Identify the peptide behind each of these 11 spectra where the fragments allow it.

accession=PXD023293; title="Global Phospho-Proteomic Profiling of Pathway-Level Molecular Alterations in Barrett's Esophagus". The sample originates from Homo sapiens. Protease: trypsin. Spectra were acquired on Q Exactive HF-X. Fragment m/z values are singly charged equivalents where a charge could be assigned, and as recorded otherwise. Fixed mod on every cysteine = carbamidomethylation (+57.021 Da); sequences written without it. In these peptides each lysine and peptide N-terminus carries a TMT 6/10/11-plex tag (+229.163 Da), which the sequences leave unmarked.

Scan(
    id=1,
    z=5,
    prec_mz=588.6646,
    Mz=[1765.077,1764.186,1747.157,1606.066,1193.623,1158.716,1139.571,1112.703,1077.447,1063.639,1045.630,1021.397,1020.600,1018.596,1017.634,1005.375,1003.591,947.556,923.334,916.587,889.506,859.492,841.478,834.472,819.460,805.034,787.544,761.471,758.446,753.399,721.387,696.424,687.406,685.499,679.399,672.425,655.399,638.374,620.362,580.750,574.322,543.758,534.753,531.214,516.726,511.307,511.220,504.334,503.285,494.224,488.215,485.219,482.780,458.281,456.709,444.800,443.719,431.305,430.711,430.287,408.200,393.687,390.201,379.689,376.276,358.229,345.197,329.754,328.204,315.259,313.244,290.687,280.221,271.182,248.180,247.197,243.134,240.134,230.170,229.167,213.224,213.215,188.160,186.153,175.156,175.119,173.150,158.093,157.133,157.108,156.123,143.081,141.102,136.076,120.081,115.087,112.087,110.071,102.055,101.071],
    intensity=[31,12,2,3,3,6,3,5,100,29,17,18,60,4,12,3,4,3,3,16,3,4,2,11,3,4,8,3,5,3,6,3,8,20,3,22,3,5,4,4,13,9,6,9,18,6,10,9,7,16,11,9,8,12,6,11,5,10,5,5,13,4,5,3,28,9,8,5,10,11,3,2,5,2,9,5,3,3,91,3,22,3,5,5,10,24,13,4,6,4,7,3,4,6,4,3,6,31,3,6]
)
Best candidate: unidentified
Measured neutral mass: 2938.287 Da

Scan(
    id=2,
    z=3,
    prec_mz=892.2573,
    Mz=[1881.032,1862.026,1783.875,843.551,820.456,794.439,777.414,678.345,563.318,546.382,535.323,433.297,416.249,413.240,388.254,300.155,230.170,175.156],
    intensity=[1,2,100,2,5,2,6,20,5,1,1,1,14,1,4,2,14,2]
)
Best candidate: not identified
Measured neutral mass: 2673.750 Da

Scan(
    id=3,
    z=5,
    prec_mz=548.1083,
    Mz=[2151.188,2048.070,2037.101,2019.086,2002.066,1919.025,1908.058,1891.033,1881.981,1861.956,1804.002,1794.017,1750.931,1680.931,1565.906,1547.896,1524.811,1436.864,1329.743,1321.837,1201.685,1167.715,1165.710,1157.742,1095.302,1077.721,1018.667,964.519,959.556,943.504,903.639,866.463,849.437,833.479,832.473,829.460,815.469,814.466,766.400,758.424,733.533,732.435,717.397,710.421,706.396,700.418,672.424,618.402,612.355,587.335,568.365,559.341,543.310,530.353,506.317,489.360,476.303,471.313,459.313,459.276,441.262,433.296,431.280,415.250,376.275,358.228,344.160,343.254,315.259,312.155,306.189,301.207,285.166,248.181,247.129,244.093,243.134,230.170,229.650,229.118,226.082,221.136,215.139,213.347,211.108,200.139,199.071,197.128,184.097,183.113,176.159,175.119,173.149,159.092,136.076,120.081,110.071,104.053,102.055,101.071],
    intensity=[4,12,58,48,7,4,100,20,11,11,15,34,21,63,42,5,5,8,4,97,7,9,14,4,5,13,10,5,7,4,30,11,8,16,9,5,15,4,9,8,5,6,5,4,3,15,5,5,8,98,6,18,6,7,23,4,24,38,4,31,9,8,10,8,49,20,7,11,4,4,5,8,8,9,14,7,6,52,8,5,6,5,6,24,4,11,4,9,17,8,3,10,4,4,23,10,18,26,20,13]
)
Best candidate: not identified
Measured neutral mass: 2735.505 Da

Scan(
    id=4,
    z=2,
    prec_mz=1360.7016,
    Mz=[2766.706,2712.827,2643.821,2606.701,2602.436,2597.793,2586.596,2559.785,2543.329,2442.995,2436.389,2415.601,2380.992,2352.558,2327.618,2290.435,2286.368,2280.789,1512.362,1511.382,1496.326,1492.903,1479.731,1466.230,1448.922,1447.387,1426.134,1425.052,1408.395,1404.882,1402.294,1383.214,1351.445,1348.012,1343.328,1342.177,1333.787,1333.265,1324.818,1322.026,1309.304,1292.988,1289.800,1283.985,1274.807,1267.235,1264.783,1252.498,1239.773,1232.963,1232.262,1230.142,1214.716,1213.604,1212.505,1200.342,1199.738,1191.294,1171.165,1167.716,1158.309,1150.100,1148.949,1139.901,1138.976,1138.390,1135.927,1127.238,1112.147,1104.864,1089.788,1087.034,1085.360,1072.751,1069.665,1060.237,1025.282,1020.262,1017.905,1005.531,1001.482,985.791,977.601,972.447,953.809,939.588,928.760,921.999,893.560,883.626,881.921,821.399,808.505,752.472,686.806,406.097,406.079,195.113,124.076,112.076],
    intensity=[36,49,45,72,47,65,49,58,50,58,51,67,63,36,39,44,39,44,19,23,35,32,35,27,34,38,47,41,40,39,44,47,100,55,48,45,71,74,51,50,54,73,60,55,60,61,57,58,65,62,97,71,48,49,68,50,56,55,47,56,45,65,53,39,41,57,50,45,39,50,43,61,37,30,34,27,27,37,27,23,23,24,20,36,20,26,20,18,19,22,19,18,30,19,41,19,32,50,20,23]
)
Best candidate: no confident match
Measured neutral mass: 2719.389 Da

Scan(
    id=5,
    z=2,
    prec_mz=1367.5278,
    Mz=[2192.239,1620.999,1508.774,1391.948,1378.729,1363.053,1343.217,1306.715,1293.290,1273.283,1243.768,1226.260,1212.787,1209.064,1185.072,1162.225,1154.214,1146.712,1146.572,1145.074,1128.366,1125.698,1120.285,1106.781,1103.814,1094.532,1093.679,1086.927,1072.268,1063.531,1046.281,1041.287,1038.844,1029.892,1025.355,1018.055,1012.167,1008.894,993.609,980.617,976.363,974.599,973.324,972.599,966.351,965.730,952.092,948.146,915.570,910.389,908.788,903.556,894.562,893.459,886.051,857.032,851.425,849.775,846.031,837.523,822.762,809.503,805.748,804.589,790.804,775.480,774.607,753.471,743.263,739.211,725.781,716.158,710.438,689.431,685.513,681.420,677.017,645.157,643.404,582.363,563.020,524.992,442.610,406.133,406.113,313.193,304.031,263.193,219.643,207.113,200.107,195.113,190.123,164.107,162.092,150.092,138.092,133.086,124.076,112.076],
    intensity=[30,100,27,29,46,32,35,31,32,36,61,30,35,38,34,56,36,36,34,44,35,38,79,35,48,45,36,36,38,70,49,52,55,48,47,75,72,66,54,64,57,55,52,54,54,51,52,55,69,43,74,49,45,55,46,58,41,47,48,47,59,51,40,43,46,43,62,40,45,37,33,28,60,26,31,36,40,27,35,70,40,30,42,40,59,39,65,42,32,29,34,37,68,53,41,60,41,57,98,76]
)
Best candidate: no reliable match
Measured neutral mass: 2733.041 Da

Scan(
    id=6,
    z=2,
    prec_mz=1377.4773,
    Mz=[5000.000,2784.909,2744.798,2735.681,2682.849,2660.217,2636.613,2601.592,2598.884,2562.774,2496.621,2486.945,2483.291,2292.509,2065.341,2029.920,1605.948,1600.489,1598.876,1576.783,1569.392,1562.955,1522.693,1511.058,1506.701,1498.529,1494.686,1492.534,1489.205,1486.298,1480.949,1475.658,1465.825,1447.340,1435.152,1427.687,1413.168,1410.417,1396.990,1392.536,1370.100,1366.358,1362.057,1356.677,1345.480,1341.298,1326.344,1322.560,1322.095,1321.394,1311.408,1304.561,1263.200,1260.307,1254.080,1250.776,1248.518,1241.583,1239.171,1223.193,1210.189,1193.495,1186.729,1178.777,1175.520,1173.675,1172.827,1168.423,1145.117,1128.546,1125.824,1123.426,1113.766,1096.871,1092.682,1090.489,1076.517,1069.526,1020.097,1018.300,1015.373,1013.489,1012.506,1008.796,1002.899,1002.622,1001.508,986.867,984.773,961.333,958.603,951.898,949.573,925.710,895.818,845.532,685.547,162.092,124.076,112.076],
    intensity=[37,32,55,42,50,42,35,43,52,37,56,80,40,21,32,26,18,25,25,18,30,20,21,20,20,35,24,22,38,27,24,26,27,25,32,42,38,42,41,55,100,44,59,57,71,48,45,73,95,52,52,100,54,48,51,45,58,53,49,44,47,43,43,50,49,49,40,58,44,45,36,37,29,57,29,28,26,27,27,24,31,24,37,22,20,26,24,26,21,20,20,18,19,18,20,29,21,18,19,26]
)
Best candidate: unidentified
Measured neutral mass: 2752.940 Da

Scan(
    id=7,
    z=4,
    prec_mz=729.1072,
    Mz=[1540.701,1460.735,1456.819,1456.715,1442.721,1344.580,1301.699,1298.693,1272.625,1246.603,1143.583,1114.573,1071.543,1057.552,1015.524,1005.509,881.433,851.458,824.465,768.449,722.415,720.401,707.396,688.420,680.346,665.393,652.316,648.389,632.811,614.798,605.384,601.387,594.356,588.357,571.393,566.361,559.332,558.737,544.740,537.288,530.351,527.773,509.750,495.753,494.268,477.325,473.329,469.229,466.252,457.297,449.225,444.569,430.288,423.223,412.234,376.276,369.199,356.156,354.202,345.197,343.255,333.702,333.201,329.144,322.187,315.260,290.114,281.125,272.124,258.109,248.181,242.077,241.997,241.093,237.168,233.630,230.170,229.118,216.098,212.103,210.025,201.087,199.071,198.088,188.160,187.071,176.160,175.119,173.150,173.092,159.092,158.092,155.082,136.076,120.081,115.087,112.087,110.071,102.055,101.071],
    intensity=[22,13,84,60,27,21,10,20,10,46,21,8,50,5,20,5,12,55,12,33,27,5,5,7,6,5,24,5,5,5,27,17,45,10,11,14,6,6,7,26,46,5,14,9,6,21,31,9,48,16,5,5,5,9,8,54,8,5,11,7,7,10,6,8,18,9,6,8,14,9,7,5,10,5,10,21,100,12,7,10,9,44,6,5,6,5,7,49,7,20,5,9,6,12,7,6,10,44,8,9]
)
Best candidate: no confident match
Measured neutral mass: 2912.400 Da

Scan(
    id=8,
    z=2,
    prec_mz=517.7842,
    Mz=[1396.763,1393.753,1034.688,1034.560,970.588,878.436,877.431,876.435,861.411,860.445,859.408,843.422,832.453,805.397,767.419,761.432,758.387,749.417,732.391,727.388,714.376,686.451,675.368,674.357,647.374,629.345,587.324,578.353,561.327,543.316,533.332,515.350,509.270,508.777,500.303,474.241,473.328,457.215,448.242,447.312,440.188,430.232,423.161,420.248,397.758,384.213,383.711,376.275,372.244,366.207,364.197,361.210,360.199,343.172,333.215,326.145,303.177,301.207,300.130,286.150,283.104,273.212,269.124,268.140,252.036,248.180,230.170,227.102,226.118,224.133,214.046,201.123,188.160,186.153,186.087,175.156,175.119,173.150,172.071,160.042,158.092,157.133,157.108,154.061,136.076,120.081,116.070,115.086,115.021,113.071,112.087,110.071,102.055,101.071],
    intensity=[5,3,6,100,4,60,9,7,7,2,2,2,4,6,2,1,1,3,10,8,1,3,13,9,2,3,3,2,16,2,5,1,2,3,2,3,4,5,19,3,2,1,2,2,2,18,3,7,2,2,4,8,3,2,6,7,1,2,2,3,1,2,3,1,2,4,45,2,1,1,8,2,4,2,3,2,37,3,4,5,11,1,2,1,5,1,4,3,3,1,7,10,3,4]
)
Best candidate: MSLNGQR
Posterior probability: 90%
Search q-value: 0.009; Measured neutral mass: 1033.554 Da
Marked peaks: {"1034.560": "precursor", "230.170": "cleaved tag", "175.119": "y1", "448.242": "b2", "561.327": "b3", "675.368": "b4", "158.092": "y1-NH3", "732.391": "b5", "674.357": "y6", "361.210": "b1", "112.087": "imm(R-NH3)", "333.215": "a1", "457.215": "y4-NH3", "533.332": "a3", "101.071": "imm(Q)", "832.453": "a6", "474.241": "y4", "360.199": "y3", "508.777": "precursor-H2O^2", "587.324": "y5", "286.150": "y2-NH3", "509.270": "precursor-NH3^2", "647.374": "a4", "343.172": "y3-NH3", "420.248": "a2", "543.316": "b3-H2O", "843.422": "b6-NH3", "860.445": "b6", "300.130": "internal-NGQ", "157.108": "y1-H2O", "430.232": "b2-H2O", "303.177": "y2", "714.376": "b5-H2O"}

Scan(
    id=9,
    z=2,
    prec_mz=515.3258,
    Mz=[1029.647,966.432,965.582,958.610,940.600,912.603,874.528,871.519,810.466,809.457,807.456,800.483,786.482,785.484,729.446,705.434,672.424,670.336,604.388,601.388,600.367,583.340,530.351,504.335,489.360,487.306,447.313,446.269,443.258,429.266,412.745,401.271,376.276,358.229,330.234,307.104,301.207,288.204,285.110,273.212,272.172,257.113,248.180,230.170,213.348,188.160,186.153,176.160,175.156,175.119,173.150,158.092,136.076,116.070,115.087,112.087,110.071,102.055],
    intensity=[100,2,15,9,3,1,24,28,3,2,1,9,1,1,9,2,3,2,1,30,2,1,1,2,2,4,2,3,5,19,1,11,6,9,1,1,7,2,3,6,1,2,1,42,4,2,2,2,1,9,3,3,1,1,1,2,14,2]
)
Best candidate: AGAPGKA
Posterior probability: 90%
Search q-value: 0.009; Measured neutral mass: 1028.637 Da
Marked peaks: {"1029.647": "precursor", "230.170": "cleaved tag", "601.388": "y4", "429.266": "b3", "401.271": "a3", "358.229": "b2", "729.446": "y6", "301.207": "b1", "273.212": "a1", "487.306": "y3-NH3", "672.424": "y5", "940.600": "b6", "447.313": "y2", "504.335": "y3", "583.340": "b5", "912.603": "a6", "330.234": "a2"}

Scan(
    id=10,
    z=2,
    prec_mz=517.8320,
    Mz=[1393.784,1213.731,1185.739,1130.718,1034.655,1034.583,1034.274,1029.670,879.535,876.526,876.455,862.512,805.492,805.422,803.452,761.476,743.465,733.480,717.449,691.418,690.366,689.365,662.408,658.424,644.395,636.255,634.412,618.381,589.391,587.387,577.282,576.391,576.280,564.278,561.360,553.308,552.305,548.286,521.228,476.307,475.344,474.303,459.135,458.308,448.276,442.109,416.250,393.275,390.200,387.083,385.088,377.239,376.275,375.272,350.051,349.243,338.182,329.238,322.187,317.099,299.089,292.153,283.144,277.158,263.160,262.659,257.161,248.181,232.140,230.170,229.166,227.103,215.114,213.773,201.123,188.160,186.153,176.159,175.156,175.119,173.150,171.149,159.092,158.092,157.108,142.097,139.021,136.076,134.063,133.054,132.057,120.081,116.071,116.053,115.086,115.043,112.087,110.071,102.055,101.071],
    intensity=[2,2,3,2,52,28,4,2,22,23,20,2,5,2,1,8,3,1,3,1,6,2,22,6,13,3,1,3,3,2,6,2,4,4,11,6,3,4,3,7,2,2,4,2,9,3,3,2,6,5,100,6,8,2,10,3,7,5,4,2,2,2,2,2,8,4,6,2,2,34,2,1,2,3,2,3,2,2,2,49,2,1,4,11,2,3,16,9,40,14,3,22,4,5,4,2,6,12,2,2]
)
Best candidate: FALTVVR
Posterior probability: 85%
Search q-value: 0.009; Measured neutral mass: 1033.649 Da
Marked peaks: {"1034.655": "precursor", "175.119": "y1", "230.170": "cleaved tag", "662.408": "b4", "120.081": "imm(F)", "644.395": "b4-H2O", "158.092": "y1-NH3", "561.360": "b3", "448.276": "b2", "761.476": "b5", "658.424": "y6", "257.161": "y2-NH3", "112.087": "imm(R-NH3)", "377.239": "b1", "743.465": "b5-H2O", "349.243": "a1", "157.108": "y1-H2O", "587.387": "y5", "474.303": "y4", "634.412": "a4", "733.480": "a5"}

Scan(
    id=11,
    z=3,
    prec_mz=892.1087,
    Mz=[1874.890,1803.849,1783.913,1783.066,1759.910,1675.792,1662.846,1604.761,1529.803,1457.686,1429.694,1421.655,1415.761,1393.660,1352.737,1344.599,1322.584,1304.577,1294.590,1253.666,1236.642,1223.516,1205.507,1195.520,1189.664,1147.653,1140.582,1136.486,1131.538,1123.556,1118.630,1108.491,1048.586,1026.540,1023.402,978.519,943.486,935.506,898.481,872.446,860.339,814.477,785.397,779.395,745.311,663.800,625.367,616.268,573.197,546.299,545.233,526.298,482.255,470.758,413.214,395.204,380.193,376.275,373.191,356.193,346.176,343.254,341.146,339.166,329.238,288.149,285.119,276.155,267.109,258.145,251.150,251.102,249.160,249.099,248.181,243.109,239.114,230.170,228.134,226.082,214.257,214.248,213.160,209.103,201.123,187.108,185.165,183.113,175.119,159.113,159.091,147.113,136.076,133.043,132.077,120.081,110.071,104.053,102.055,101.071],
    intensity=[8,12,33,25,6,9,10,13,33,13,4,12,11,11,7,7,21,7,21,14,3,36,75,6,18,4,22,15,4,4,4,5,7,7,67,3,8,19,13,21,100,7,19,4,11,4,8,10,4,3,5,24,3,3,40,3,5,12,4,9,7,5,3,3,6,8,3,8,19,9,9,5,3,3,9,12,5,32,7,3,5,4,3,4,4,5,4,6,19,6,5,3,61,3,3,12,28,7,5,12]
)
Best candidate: not identified
Measured neutral mass: 2673.304 Da